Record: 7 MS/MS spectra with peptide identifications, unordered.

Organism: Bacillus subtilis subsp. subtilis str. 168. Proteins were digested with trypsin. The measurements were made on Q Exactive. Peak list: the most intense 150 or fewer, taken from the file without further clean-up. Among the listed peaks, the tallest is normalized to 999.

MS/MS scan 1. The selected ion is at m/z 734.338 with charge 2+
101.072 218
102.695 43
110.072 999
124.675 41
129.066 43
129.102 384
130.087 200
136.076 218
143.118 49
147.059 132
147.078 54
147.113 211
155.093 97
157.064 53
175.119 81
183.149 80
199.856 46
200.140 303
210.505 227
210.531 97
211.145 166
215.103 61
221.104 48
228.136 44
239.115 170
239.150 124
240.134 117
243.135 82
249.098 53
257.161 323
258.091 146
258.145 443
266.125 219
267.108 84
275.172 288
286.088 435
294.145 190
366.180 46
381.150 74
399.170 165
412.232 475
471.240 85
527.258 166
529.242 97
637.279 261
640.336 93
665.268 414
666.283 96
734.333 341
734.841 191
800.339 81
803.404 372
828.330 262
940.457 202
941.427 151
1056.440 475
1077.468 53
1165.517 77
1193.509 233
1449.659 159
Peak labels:
| m/z | ion |
|---|---|
| 147.113 | y1 |
| 275.172 | y2 |
| 412.232 | y3 |
| 527.258 | y4 |
| 640.336 | y5 |
| 803.404 | y6 |
| 940.457 | y7 |
| 286.088 | b2 |
| 399.170 | b3 |
| 665.268 | b5 |
| 828.330 | b6 |
| 941.427 | b7 |
| 1056.440 | b8 |
| 1193.509 | b9 |
| 129.102 | y1-H2O |
| 130.087 | y1-NH3 |
| 257.161 | y2-H2O |
| 258.145 | y2-NH3 |
| 258.091 | a2 |
| 637.279 | a5 |
| 800.339 | a6 |
| 1165.517 | a9 |
| 239.115 | internal-EH-CO |
| 243.135 | internal-LE |
| 249.098 | internal-EH-H2O |
| 266.125 | internal-HQ |
| 267.108 | internal-EH |
| 366.180 | internal-LDH |
| 381.150 | internal-DHQ |
| 529.242 | internal-HYLD |
| 101.072 | imm(Q) |
| 110.072 | imm(H) |
| 136.076 | imm(Y) |
Best candidate: [-17.0265]-QC[+71.0371]LEHYLDHQK
Reliability: probable
Not ruled out: none found
Measured neutral mass: 1466.661 Da

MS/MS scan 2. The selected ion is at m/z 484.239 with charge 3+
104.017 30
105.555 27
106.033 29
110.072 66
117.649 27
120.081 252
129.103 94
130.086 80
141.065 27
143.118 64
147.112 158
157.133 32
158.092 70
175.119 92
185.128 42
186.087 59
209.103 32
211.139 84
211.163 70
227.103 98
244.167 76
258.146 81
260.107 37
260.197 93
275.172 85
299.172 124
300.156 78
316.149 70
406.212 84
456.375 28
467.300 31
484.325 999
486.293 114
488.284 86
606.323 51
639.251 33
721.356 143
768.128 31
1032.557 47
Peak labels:
| m/z | ion |
|---|---|
| 147.112 | y1 |
| 275.172 | y2 |
| 406.212 | y3 |
| 606.323 | y5 |
| 721.356 | y6 |
| 186.087 | b2 |
| 299.172 | b3 |
| 129.103 | y1-H2O |
| 130.086 | y1-NH3 |
| 258.146 | y2-NH3 |
| 158.092 | a2 |
| 316.149 | internal-DSL |
Best candidate: NAIC[+71.0371]SAVDSLMQK
Reliability: probable
Not ruled out: none found
Measured neutral mass: 1449.695 Da

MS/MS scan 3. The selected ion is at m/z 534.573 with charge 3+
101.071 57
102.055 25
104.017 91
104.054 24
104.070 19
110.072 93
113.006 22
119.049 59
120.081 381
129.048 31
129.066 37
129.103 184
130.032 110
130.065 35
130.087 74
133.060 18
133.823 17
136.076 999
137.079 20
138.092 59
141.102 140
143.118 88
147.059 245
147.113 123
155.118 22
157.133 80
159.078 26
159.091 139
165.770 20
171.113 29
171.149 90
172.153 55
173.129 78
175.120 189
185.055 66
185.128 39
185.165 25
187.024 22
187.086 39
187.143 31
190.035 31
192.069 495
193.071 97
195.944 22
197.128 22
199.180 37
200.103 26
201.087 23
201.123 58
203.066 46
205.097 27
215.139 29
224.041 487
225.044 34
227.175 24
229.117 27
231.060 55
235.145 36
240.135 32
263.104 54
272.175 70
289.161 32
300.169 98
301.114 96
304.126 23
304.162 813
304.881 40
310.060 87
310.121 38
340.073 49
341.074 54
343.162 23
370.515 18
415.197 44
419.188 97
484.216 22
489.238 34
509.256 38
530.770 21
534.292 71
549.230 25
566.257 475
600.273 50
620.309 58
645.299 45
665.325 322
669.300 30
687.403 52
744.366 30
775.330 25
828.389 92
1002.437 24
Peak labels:
| m/z | ion |
|---|---|
| 175.120 | y1 |
| 304.162 | y2 |
| 419.188 | y3 |
| 566.257 | y4 |
| 665.325 | y5 |
| 828.389 | y6 |
| 1002.437 | y7 |
| 300.169 | b2 |
| 415.197 | b3 |
| 600.273 | b5 |
| 549.230 | y4-NH3 |
| 272.175 | a2 |
| 263.104 | internal-FD |
| 301.114 | internal-DGQ |
| 101.071 | imm(Q) |
| 102.055 | imm(E) |
| 120.081 | imm(F) |
| 136.076 | imm(Y) |
| 159.091 | imm(W) |
| 137.079 | imm(Y) 13C |
Best candidate: LWDGQC[+71.0371]YVFDER
Reliability: probable
Not ruled out: none found
Measured neutral mass: 1600.697 Da

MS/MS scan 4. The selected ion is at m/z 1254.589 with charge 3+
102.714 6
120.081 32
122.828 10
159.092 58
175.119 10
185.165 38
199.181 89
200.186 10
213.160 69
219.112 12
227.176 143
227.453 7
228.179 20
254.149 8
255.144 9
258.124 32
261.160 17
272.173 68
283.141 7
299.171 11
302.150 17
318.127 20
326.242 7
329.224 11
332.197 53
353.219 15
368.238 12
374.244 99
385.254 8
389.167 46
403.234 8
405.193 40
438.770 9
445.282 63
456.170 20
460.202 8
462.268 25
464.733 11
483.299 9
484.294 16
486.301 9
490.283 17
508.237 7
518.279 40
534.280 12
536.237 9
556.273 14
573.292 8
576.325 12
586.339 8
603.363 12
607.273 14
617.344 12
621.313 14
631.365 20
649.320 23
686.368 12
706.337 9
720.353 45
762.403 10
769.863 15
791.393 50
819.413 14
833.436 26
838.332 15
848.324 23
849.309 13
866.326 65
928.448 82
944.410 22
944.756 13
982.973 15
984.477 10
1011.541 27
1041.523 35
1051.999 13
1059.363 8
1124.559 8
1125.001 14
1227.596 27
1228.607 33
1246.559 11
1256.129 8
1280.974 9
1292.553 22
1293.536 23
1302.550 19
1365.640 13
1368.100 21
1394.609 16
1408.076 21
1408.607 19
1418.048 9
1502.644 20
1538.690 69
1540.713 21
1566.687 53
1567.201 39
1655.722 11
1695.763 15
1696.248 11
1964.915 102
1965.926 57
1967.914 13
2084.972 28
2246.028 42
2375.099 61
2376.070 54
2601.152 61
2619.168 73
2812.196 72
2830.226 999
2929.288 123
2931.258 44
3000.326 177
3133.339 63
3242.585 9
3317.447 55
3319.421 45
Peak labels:
| m/z | ion |
|---|---|
| 175.119 | y1 |
| 272.173 | y2 |
| 385.254 | y3 |
| 486.301 | y4 |
| 617.344 | y5 |
| 791.393 | y6 |
| 928.448 | y7 |
| 464.733 | y7(2+) |
| 1041.523 | y8 |
| 1227.596 | y9 |
| 1538.690 | y11 |
| 769.863 | y11(2+) |
| 1964.915 | y15 |
| 982.973 | y15(2+) |
| 2246.028 | y18 |
| 2375.099 | y19 |
| 2830.226 | y23 |
| 2929.288 | y24 |
| 3000.326 | y25 |
| 3317.447 | y27 |
| 227.176 | b2 |
| 374.244 | b3 |
| 445.282 | b4 |
| 631.365 | b5 |
| 762.403 | b6 |
| 833.436 | b7 |
| 255.144 | y2-NH3 |
| 2084.972 | y16-NH3 |
| 2601.152 | y21-NH3 |
| 2812.196 | y23-H2O |
| 1011.541 | b9-H2O |
| 199.181 | a2 |
| 603.363 | a5 |
| 219.112 | internal-FA |
| 258.124 | internal-AW |
| 261.160 | internal-LF |
| 318.127 | internal-WM |
| 332.197 | internal-LFA |
| 389.167 | internal-AWM |
| 405.193 | internal-FAW |
| 456.170 | internal-PDQD |
| 460.202 | internal-AWMA |
| 518.279 | internal-LFAW |
| 120.081 | imm(F) |
| 159.092 | imm(W) |
| 200.186 | a2 13C |
| 228.179 | b2 13C |
| 1228.607 | y9 13C |
| 1965.926 | y15 13C |
Best candidate: ILFAWMAVPDQDEGSHPTIDC[+71.0371]HWIHC[+71.0371]MTLPR
Reliability: probable
Not ruled out: none found
Measured neutral mass: 3760.745 Da

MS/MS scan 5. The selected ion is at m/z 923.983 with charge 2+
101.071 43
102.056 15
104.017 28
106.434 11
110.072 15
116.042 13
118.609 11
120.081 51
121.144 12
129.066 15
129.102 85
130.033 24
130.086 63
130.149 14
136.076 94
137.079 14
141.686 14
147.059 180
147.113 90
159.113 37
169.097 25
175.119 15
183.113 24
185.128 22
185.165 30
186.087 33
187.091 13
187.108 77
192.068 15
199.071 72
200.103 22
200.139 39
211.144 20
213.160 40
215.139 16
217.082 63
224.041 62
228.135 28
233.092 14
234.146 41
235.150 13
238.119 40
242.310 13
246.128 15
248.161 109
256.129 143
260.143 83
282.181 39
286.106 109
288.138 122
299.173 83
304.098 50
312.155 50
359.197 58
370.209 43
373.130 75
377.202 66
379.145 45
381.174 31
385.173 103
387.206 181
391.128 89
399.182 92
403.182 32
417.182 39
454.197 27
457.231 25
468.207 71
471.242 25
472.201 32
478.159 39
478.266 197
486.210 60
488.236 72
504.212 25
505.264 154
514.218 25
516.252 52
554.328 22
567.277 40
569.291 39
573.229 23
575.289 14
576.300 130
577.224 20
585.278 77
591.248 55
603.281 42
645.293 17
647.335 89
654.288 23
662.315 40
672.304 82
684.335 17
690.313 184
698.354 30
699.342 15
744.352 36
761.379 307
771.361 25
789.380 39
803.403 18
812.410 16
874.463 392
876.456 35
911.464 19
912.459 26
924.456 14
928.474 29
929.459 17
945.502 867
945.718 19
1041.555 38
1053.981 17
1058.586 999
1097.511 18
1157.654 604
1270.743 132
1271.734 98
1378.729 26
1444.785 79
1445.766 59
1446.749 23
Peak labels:
| m/z | ion |
|---|---|
| 147.113 | y1 |
| 248.161 | y2 |
| 377.202 | y3 |
| 505.264 | y4 |
| 576.300 | y5 |
| 647.335 | y6 |
| 761.379 | y7 |
| 874.463 | y8 |
| 945.502 | y9 |
| 1058.586 | y10 |
| 1157.654 | y11 |
| 1270.743 | y12 |
| 1444.785 | y13 |
| 187.108 | b2 |
| 403.182 | b4 |
| 577.224 | b5 |
| 690.313 | b6 |
| 789.380 | b7 |
| 129.102 | y1-H2O |
| 130.086 | y1-NH3 |
| 359.197 | y3-H2O |
| 488.236 | y4-NH3 |
| 744.352 | y7-NH3 |
| 928.474 | y9-NH3 |
| 1041.555 | y10-NH3 |
| 169.097 | b2-H2O |
| 256.129 | b3-H2O |
| 385.173 | b4-H2O |
| 672.304 | b6-H2O |
| 159.113 | a2 |
| 662.315 | a6 |
| 185.128 | internal-IA |
| 185.165 | internal-LV-CO |
| 186.087 | internal-NA |
| 199.071 | internal-SE-H2O |
| 200.103 | internal-AQ |
| 200.139 | internal-LN-CO |
| 213.160 | internal-LV |
| 217.082 | internal-SE |
| 228.135 | internal-LN |
| 260.143 | internal-C[+71.0371]L-CO |
| 288.138 | internal-C[+71.0371]L |
| 299.173 | internal-ALN |
| 304.098 | internal-EC[+71.0371] |
| 370.209 | internal-ALNA |
| 387.206 | internal-C[+71.0371]LV |
| 391.128 | internal-SEC[+71.0371] |
| 417.182 | internal-EC[+71.0371]L |
| 478.159 | internal-SSEC[+71.0371] |
| 504.212 | internal-SEC[+71.0371]L |
| 516.252 | internal-EC[+71.0371]LV |
| 101.071 | imm(Q) |
| 102.056 | imm(E) |
Best candidate: VSSEC[+71.0371]LVIALNAAQETK
Reliability: probable
Not ruled out: none found
Measured neutral mass: 1845.951 Da

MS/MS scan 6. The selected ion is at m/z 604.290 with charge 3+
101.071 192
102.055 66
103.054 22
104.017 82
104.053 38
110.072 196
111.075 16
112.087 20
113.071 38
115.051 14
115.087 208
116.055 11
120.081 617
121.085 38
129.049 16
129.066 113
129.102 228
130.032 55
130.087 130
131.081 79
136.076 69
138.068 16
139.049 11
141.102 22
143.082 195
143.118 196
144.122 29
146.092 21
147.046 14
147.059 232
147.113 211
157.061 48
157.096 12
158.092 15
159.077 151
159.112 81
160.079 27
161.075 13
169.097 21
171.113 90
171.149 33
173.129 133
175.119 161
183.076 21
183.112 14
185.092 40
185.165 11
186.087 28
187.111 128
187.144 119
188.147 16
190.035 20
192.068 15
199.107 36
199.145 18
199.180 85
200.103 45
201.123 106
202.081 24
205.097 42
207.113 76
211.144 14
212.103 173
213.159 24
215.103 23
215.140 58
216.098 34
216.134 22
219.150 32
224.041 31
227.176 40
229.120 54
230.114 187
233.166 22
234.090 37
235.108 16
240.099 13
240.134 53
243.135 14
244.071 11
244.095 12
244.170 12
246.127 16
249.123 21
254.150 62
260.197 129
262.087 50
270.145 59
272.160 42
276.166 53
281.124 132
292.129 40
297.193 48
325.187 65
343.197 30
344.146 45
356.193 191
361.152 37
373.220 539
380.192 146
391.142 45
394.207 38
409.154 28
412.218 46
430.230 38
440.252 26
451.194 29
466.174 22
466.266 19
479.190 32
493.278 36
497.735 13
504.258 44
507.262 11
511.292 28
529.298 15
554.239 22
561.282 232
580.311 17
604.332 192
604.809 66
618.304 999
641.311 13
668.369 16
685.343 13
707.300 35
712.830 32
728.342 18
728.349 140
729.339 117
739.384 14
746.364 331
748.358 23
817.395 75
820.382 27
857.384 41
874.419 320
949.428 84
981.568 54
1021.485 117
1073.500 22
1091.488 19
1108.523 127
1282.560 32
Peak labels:
| m/z | ion |
|---|---|
| 175.119 | y1 |
| 276.166 | y2 |
| 373.220 | y3 |
| 187.111 | y3(2+) |
| 504.258 | y4 |
| 561.282 | y5 |
| 618.304 | y6 |
| 746.364 | y7 |
| 817.395 | y8 |
| 874.419 | y9 |
| 1021.485 | y10 |
| 1108.523 | y11 |
| 1282.560 | y12 |
| 143.082 | b2 |
| 230.114 | b3 |
| 343.197 | b4 |
| 430.230 | b5 |
| 529.298 | b6 |
| 158.092 | y1-NH3 |
| 356.193 | y3-NH3 |
| 728.349 | y7-H2O |
| 729.339 | y7-NH3 |
| 857.384 | y9-NH3 |
| 1091.488 | y11-NH3 |
| 212.103 | b3-H2O |
| 325.187 | b4-H2O |
| 412.218 | b5-H2O |
| 511.292 | b6-H2O |
| 115.087 | a2 |
| 115.051 | internal-GG |
| 129.066 | internal-GA |
| 131.081 | internal-AS-CO |
| 159.077 | internal-AS |
| 171.113 | internal-PT-CO |
| 173.129 | internal-SL-CO |
| 183.112 | internal-SL-H2O |
| 186.087 | internal-QG |
| 199.107 | internal-PT |
| 200.103 | internal-AQ |
| 201.123 | internal-SL |
| 205.097 | internal-FG |
| 207.113 | internal-SF-CO |
| 234.090 | internal-C[+71.0371]S-CO |
| 235.108 | internal-SF |
| 254.150 | internal-ASL-H2O |
| 262.087 | internal-C[+71.0371]S |
| 272.160 | internal-ASL |
| 292.129 | internal-SFG |
| 361.152 | internal-SVC[+71.0371] |
| 391.142 | internal-C[+71.0371]SF-H2O |
| 409.154 | internal-C[+71.0371]SF |
| 466.174 | internal-C[+71.0371]SFG |
| 101.071 | imm(Q) |
| 104.053 | imm(M) |
| 112.087 | imm(R-NH3) |
| 120.081 | imm(F) |
| 121.085 | imm(F) 13C |
| 160.079 | internal-AS 13C |
Best candidate: AASLSVC[+71.0371]SFGAQGGMPTR
Reliability: probable
Not ruled out: none found
Measured neutral mass: 1809.848 Da

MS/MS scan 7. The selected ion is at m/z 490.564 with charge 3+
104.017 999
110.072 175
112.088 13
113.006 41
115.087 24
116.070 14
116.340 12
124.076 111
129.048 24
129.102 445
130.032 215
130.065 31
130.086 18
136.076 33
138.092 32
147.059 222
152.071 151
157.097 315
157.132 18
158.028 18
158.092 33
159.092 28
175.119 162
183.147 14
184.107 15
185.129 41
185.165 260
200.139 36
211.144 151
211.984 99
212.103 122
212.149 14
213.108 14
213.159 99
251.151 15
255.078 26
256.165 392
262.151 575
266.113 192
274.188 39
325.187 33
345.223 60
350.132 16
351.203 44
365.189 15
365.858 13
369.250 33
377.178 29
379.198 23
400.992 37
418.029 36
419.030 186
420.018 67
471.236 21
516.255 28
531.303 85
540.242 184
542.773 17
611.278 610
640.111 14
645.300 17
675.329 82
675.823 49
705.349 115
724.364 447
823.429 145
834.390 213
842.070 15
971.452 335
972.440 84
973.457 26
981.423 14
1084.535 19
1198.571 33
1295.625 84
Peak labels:
| m/z | ion |
|---|---|
| 175.119 | y1 |
| 274.188 | y2 |
| 345.223 | y3 |
| 531.303 | y4 |
| 705.349 | y5 |
| 834.390 | y6 |
| 971.452 | y7 |
| 1084.535 | y8 |
| 542.773 | y8(2+) |
| 1198.571 | y9 |
| 1295.625 | y10 |
| 158.092 | y1-NH3 |
| 147.059 | a1 |
| 110.072 | imm(H) |
| 112.088 | imm(R-NH3) |
| 159.092 | imm(W) |
Best candidate: C[+71.0371]PNIHEC[+71.0371]WAVR
Reliability: probable
Not ruled out: none found
Measured neutral mass: 1468.670 Da